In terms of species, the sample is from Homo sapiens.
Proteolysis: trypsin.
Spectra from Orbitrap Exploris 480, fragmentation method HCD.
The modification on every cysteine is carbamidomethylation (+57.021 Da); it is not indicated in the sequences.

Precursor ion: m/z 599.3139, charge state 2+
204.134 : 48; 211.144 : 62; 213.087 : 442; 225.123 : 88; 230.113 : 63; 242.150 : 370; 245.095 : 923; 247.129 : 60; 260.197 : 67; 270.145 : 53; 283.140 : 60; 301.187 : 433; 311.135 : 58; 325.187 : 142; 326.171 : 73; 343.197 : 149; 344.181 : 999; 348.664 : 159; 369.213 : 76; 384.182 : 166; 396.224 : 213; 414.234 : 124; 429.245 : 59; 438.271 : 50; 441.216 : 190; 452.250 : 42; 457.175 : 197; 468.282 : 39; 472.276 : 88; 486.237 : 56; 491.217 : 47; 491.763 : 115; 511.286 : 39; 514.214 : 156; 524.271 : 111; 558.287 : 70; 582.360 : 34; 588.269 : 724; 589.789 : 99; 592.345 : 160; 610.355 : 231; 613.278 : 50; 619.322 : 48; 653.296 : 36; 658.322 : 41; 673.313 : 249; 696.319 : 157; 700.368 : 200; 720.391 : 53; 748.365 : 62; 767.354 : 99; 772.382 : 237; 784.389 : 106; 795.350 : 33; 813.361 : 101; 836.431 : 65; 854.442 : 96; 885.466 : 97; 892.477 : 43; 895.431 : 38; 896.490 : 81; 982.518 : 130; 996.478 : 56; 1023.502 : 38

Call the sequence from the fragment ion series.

Precursor record: m/z 599.3139 | charge 2+ | neutral mass 1196.613 Da.

y ladder, starting at 19.018 for water plus a proton, read from the C-terminus:
y2 247.129: +228.111 = a mass that would fit D + L/I, or E + V, or M + P
y3 344.181: +97.052 = P
y4 491.217: +147.036 = M(+15.99)
y5 588.269: +97.052 = P
y7 784.389: +196.120 = a mass that would fit P + V
Step from the last y ion to MH+: 413.23 = a gap (residues unknown)

Take a proton (1.007) as the start and read the b series from the N-terminus:
b2 242.150: +241.143 = a mass that would fit L/I + Q
b3 343.197: +101.047 = T
b4 414.234: +71.037 = A
b5 511.286: +97.052 = P
b6 610.355: +99.069 = V
b8 854.442: +244.087 = a mass that would fit D + E, or M(+15.99) + P
Subtract the last b ion from the whole peptide (MH+, less water): 325.17 = a gap (residues unknown)

So far the sequence reads [241.143]TAPVPM(+15.99)P[228.111], with masses in place of the unread parts.

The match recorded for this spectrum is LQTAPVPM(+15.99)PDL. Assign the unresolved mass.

241.143 = LQ (calculated 241.143)
228.111 = DL (calculated 228.111)
Whole peptide: calculated 1196.611 Da, measured 1196.613.

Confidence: 99%
Fragment assignments: 225.123 b2-NH3 | 242.150 b2 | 247.129 y2 | 270.145 internal TAP | 325.187 b3-H2O | 326.171 b3-NH3 | 343.197 b3 | 344.181 y3 | 369.213 internal TAPV | 396.224 b4-H2O | 414.234 b4 | 441.216 internal PVPM(+15.99) | 457.175 internal PM(+15.99)PD | 491.217 y4 | 511.286 b5 | 524.271 y5-CH4SO | 582.360 a6 | 588.269 y5 | 592.345 b6-H2O | 610.355 b6 | 653.296 internal PVPM(+15.99)PD | 720.391 y7-CH4SO | 784.389 y7 | 836.431 b8-H2O | 854.442 b8 | 892.477 y9-CH4SO